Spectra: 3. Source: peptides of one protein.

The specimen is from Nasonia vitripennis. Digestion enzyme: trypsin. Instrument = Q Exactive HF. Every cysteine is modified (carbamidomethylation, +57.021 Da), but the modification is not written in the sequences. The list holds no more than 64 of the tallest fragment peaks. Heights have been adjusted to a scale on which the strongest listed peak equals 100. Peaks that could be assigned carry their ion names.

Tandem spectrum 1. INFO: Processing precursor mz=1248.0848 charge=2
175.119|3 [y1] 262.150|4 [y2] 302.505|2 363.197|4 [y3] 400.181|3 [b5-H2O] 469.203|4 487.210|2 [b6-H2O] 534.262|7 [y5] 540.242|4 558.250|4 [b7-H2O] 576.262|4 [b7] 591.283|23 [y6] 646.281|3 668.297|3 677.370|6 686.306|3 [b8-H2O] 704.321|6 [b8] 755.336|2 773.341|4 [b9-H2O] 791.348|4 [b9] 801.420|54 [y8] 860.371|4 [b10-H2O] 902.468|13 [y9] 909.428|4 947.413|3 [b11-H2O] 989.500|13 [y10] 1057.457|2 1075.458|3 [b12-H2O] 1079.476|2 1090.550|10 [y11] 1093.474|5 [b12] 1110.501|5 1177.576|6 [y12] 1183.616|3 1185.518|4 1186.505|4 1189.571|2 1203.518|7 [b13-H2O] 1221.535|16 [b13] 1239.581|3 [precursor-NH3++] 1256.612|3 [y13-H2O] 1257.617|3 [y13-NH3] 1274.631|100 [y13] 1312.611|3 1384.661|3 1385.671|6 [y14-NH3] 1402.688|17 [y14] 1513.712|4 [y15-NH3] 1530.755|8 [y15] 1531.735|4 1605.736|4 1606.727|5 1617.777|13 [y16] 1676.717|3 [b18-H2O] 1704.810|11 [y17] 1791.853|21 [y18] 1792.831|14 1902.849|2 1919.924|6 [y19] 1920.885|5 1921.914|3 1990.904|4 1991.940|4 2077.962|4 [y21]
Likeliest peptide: AASSTSAQSSSQQPSTSTPIGGNTSR
Assignment confidence: 99%

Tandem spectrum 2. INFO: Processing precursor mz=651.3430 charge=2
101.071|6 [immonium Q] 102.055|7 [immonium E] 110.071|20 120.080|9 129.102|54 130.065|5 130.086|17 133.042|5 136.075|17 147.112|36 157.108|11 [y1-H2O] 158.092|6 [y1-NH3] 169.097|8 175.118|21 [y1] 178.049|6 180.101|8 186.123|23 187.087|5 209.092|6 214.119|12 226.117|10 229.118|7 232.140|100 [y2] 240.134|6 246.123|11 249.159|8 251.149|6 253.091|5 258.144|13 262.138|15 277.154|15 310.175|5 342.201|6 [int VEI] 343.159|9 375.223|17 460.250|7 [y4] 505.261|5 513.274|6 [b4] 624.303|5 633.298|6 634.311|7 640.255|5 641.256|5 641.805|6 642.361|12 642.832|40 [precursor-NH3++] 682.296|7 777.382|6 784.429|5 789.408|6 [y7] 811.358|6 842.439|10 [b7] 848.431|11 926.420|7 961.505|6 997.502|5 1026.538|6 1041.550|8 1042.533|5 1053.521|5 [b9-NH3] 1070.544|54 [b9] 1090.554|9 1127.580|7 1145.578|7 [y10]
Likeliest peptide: RQVEISEIDGR
Assignment confidence: 99%
Further peaks fit a co-eluting peptide: NVELAQM[Oxidation]VQQK (2+), giving y1 147.11, b2 214.12, b3 343.16, y7 848.43, y8 961.51, y9 1090.55

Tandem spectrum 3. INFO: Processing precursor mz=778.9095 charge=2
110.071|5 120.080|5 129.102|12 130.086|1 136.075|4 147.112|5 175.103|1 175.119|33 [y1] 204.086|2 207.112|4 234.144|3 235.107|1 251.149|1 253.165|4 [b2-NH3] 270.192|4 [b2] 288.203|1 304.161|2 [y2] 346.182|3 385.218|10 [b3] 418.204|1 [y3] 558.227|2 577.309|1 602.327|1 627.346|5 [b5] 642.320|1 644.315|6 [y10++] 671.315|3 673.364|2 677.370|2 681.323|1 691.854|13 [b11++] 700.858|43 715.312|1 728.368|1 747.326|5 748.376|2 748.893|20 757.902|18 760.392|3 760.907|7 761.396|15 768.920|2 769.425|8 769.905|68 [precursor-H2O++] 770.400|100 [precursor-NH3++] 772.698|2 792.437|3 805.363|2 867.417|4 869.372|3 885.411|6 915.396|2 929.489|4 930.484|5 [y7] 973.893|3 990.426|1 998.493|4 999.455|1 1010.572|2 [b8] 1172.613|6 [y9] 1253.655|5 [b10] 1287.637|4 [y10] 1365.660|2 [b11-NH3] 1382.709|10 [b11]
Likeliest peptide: IRDLENLRENER
Assignment confidence: 99%
Further peaks fit a co-eluting peptide: ASDFHLHTSVDNGR (2+), giving y3 346.18, b5 558.23, b6 671.32, y8 885.41

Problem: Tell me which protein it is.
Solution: Lamin Dm0 (100122279, A0A7M7GAW3).

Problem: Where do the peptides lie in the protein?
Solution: AASSTSAQSSSQQPSTSTPIGGNTSR (9-34), RQVEISEIDGR (242-252), IRDLENLRENER (340-351).

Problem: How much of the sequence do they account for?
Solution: The sequence coverage is 49 of 603 residues, equal to 8%.